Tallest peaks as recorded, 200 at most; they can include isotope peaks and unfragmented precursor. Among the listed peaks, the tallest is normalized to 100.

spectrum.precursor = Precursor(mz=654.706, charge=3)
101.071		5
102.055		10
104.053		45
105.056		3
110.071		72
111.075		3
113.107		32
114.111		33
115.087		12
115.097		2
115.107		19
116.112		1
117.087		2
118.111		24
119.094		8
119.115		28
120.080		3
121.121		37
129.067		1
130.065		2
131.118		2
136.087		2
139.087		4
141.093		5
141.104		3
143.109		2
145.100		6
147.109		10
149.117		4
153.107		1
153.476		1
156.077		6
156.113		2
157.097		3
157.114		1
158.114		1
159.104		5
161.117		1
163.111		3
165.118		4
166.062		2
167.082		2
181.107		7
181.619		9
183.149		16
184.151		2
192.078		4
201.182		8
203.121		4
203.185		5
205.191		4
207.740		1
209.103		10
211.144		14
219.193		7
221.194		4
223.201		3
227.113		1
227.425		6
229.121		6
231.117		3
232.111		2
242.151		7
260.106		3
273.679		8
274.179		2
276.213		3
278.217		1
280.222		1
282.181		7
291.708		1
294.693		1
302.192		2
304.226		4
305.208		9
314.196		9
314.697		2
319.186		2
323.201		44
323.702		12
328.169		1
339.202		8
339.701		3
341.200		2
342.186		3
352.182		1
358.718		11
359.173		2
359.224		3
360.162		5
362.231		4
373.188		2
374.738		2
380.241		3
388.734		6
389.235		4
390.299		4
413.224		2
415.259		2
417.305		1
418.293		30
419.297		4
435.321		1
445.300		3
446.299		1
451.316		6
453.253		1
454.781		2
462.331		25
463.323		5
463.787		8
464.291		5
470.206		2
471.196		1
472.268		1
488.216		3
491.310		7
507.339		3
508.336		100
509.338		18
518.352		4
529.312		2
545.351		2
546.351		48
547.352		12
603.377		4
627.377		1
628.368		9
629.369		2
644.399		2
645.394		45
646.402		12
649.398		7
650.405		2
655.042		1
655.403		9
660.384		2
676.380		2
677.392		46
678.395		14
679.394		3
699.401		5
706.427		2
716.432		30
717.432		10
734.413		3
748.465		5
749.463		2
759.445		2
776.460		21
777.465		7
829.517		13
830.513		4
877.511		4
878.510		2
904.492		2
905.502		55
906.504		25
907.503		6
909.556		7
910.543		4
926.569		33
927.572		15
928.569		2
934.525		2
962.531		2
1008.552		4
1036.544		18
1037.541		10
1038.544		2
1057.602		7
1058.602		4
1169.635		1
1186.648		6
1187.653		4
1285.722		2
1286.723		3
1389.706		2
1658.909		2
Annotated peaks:
451.316	y(1) +K[iTRAQ8plex]
645.394	y(2) +H[Carbamidomethyl]
323.201	y(2)++
716.432	y(3) +A
358.718	y(3)++
829.517	y(4) +L
415.259	y(4)++
926.569	y(5) +P
463.787	y(5)++
1057.602	y(6) +M
529.312	y(6)++
1186.648	y(7) +E
1285.722	y(8) +V
418.293	b(1) +[iTRAQ8plex]-L
546.351	b(2) +Q
677.392	b(3) +M
776.460	b(4) +V
905.502	b(5) +E
1036.544	b(6) +M
628.368	y(2)-NH3
699.401	y(3)-NH3
390.299	a(1)
518.352	a(2)
649.398	a(3)
748.465	a(4)
877.511	a(5)
1008.552	a(6)
183.149	int(PL-CO)
203.121	int(MV-CO)
211.144	int(PL)
231.117	int(MV)
232.111	int(QM-CO)
260.106	int(QM)
282.181	int(PLA)
359.173	int(QMV)
488.216	int(QMVE)
101.071	Q immonium
102.055	E immonium
104.053	M immonium
110.071	H immonium
305.208	cleaved tag
113.107	tag reporter
114.111	tag reporter
115.107	tag reporter
116.112	tag reporter
118.111	tag reporter
119.115	tag reporter
121.121	tag reporter
105.056	M immonium iso1
111.075	H immonium iso1
184.151	int(PL-CO) iso1
323.702	y(2)++ iso1
419.297	b(1) iso1
464.291	y(5)++ iso1
547.352	b(2) iso1
629.369	y(2)-NH3 iso1
646.402	y(2) iso1
650.405	a(3) iso1
678.395	b(3) iso1
679.394	b(3) iso2
717.432	y(3) iso1
749.463	a(4) iso1
777.465	b(4) iso1
830.513	y(4) iso1
878.510	a(5) iso1
906.504	b(5) iso1
907.503	b(5) iso2
927.572	y(5) iso1
928.569	y(5) iso2
1037.541	b(6) iso1
1038.544	b(6) iso2
1058.602	y(6) iso1
1187.653	y(7) iso1
1286.723	y(8) iso1
Proposed peptides:
1. [iTRAQ8plex]-LQMVEMPLAH[Carbamidomethyl]K[iTRAQ8plex] (90%)
Mods: an iTRAQ 8-plex tag on the N-terminus, carbamidomethylation on H10 and an iTRAQ 8-plex tag on K11
Molecular formula: C73[13C]14H148N22[15N]2O22S2
Theoretical neutral mass: 1961.1052 Da
Intensity explained: 67%
Observed mass: 1961.096 Da
Order taken from the database: none

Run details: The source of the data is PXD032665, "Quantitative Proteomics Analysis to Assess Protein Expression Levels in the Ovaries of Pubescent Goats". Derived from Capra hircus. Experimental condition: strain: Anhui white goat; material: ovary; itraq mix: prepubertal and pubertal ovaries. Protease: trypsin. The peptides were measured on Q Exactive HF.